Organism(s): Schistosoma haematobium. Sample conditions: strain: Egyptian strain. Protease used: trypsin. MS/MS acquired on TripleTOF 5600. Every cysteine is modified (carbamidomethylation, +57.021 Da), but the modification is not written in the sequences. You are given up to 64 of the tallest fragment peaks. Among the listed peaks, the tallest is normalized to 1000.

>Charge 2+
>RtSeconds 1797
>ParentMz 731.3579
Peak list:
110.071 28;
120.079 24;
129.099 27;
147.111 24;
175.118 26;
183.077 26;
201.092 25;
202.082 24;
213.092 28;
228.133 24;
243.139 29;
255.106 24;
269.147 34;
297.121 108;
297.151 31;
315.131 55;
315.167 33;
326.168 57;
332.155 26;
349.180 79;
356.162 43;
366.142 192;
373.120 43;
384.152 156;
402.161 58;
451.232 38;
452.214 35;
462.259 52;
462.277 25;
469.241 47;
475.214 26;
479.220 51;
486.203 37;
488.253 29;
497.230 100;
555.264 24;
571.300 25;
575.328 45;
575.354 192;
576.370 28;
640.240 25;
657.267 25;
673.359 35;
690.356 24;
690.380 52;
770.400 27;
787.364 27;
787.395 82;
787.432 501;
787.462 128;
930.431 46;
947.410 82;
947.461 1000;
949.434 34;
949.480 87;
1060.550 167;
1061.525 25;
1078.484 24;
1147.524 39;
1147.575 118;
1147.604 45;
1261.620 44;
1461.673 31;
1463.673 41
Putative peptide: EANSICPDLLSSR (tentative, 55%); else EANSLCPDLLSSR (tentative, 45%)
I/L variants: identical fragment masses.
Peak annotations (top candidate):
m/z 947.461: y8
m/z 787.432: y7
m/z 575.354: y5
m/z 1060.550: y9
m/z 384.152: b4-H2O
m/z 1147.575: y10
m/z 297.121: b3-H2O
m/z 497.230: b5-H2O
m/z 349.180: y3
m/z 402.161: b4
m/z 315.131: b3
m/z 690.380: y6
m/z 462.259: y4
m/z 930.431: y8-NH3
m/z 1261.620: y11
m/z 373.120: int(CPD)
m/z 486.203: int(ICPD)
m/z 673.359: y6-NH3
m/z 315.167: int(NSI)
m/z 770.400: y7-NH3
m/z 332.155: y3-NH3
m/z 183.077: b2-H2O
m/z 175.118: y1
m/z 657.267: b6-H2O
m/z 202.082: int(NS)